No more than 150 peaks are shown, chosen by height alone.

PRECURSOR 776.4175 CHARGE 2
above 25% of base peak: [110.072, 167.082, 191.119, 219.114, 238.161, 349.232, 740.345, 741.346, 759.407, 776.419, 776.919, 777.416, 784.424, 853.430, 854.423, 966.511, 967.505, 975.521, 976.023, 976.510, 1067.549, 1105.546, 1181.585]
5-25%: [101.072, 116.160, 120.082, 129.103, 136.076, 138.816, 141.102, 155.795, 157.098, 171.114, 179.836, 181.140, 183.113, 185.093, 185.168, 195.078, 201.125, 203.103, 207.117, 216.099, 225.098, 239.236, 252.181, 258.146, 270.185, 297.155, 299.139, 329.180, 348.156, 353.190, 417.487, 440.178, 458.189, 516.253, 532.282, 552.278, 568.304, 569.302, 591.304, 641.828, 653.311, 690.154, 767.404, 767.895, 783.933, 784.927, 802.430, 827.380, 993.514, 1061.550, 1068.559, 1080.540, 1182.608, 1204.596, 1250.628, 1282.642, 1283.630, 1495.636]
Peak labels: {"181.140": "y1 +R(+6)", "238.161": "y2 +G", "353.190": "y3 +D", "516.253": "y4 +Y", "653.311": "y5 +H", "740.345": "y6 +S", "853.430": "y7 +I", "966.511": "y8 +I", "1067.549": "y9 +T", "1181.585": "y10 +N", "591.304": "y10 2+", "1282.642": "y11 +T", "641.828": "y11 2+", "171.114": "b2 +LG", "270.185": "b3 +V", "568.304": "b6-H2O", "1182.608": "b11-NH3", "767.404": "precursor-H2O 2+", "767.895": "precursor-NH3 2+", "776.419": "precursor 2+", "129.103": "int(GV-CO)", "157.098": "int(GV)", "183.113": "int(VT-H2O)", "201.125": "int(VT)", "216.099": "int(TN)", "225.098": "int(SH)", "258.146": "int(GVT)", "329.180": "int(NTI)", "110.072": "immonium H", "136.076": "immonium Y", "741.346": "y6 M+1", "776.919": "precursor 2+ M+1", "777.416": "precursor 2+ M+2", "1068.559": "y9 M+1"}
Proposed peptide: LGVTNTIISHYDGR(+6) (0.99)
Precursor mass error: +3.6 ppm
Explained intensity: 52%
Cleavages seen: 12 of 13
Stretches of unproven order: L1-G2

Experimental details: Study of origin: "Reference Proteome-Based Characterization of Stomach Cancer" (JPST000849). Organism: Homo sapiens. Sample conditions: strain: SNU-16; material: cells; health: stomach cancer; fraction: fraction 6. Digestion of the proteins employed trypsin. The measurements used Q Exactive as the mass spectrometer and HCD for fragmentation.